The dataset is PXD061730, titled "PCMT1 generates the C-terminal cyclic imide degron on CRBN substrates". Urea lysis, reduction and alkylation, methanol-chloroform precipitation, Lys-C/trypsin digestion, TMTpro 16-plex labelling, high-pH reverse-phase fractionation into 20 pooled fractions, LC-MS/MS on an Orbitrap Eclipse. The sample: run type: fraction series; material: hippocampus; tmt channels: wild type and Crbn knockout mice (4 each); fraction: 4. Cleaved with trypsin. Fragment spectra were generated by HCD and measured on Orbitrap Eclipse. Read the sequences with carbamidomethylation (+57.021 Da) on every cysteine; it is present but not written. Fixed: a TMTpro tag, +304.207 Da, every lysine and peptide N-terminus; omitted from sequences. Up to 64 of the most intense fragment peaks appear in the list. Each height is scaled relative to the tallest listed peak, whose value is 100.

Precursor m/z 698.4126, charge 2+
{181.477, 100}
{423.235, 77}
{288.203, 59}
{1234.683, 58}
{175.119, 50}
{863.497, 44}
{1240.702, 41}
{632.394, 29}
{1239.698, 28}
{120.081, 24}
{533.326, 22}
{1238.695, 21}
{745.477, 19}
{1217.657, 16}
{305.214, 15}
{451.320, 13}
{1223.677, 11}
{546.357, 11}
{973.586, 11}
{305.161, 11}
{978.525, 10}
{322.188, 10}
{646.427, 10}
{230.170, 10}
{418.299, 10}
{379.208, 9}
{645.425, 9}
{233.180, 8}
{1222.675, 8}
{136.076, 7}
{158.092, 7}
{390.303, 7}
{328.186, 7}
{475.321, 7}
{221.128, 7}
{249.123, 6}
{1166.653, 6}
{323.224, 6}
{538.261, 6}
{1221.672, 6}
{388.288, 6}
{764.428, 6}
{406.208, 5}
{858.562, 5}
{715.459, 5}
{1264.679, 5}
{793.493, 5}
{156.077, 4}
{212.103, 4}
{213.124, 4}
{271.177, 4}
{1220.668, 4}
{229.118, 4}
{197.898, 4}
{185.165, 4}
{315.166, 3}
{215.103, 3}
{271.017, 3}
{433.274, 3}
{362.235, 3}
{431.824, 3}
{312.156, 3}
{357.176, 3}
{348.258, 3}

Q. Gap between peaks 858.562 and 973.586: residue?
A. Subtraction gives 115.024, which matches the residue mass of aspartate (D) (115.027).

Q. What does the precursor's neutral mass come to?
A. The expression (m/z − 1.00728) × 2 evaluates to 1394.811 Da.

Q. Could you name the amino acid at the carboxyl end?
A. Arginine [R].

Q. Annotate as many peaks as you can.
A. 175.119 [y(1) +R] | 322.188 [y(2) +F] | 423.235 [y(3) +T] | 538.261 [y(4) +D] | 764.428 [y(6) +LL] | 863.497 [y(7) +V] | 978.525 [y(8) +D] | 418.299 [b(1) +I] | 533.326 [b(2) +D] | 632.394 [b(3) +V] | 745.477 [b(4) +L] | 858.562 [b(5) +L] | 973.586 [b(6) +D] | 158.092 [y(1)-NH3] | 305.161 [y(2)-NH3] | 406.208 [y(3)-NH3] | 390.303 [a(1)] | 328.186 [int DVL] | 120.081 [immonium F] | 305.214 [intact tag]

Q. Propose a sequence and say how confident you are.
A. IDVLLDTFR
Conf.: 99%
Close rivals: nothing close

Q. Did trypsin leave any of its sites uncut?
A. No missed sites.

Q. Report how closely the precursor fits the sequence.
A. The calculated m/z equals 698.4120; accordingly, the error equals +0.9 ppm.

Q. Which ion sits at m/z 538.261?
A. The m/z 538.261 peak is y(4), meaning the last 4 residues (DTFR), charge 1+.

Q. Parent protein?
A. Activating signal cointegrator 1 complex subunit 1 (ASCC1, Q8N9N2, Homo sapiens), residues 148 to 156 (shared; other genes: 1).